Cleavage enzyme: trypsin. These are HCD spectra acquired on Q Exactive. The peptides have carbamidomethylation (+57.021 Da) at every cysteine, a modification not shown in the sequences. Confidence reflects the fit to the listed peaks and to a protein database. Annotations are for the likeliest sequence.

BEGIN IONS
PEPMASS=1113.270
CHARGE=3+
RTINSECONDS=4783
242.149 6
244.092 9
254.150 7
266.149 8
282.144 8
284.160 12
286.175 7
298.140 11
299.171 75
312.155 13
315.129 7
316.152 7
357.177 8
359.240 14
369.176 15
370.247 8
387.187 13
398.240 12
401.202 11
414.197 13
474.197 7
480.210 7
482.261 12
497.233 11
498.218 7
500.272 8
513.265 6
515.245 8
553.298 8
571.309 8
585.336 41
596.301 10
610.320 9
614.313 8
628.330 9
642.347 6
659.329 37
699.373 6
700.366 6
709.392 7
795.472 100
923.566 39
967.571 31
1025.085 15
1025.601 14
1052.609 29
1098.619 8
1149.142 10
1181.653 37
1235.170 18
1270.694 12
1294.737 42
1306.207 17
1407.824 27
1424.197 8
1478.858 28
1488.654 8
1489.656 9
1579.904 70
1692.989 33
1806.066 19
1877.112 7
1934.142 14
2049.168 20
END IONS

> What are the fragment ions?
242.15 = int. GAL; 244.09 = int. AGD; 282.14 = b3-NH3; 286.18 = int. TIA; 298.14 = int. PEA; 299.17 = b3; 315.13 = int. AAGD; 316.15 = int. VDT; 357.18 = int. N[+0.9840]GAL; 359.24 = y3; 369.18 = int. EEK-H2O; 370.25 = a4; 387.19 = int. EEK; 398.24 = b4; 401.20 = int. DTIA; 414.20 = int. QAVD; 500.27 = int. LEEK; 513.27 = b5; 585.34 = y5; 596.30 = b6-H2O; 614.31 = b6; 709.39 = b7-H2O; 795.47 = y7; 923.57 = y8; 967.57 = y18^2+; 1025.09 = y19^2+; 1052.61 = y9; 1098.62 = y20^2+; 1149.14 = y21^2+; 1181.65 = y10; 1235.17 = y23^2+; 1270.69 = y24^2+; 1294.74 = y11; 1306.21 = y25^2+; 1407.82 = y12; 1478.86 = y13; 1579.90 = y14; 1692.99 = y15; 1806.07 = y16; 1877.11 = y17; 1934.14 = y18; 2049.17 = y19

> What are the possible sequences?
1) VQAVDTIAAGDTFN[+0.9840]GALITALLEEKPLPEAIR - 99%